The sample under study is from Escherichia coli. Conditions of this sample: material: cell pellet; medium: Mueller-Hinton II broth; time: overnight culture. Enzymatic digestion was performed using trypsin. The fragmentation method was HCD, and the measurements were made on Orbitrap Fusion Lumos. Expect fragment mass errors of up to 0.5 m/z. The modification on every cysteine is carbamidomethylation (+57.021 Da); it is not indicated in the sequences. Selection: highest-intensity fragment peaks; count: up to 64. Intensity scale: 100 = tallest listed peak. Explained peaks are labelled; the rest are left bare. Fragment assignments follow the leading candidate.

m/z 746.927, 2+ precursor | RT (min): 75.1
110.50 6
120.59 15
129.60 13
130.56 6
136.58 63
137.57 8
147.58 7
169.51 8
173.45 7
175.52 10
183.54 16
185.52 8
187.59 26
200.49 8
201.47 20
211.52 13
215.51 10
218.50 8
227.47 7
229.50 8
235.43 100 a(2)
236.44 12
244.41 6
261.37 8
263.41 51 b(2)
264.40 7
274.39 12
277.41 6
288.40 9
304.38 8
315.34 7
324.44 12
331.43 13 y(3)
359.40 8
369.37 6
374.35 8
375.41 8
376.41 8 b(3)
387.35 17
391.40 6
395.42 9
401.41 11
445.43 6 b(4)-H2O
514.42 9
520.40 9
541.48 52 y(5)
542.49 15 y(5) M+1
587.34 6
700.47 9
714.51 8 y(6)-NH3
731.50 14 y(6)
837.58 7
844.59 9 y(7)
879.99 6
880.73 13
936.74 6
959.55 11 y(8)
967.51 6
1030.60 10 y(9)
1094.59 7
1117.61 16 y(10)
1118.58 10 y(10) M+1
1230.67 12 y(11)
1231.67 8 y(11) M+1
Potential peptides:
1. YVLSADIW(kyn)PLLAK	very likely, 90%
PTMs: oxidation to kynurenine on W8
Chemical formula: C72H113N15O19
Calculated monoisotopic mass: 1491.8337 Da
Explained intensity: 40%
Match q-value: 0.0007
Protein match: UTP--glucose-1-phosphate uridylyltransferase (galU, P0AEP5)
Taxon: Escherichia coli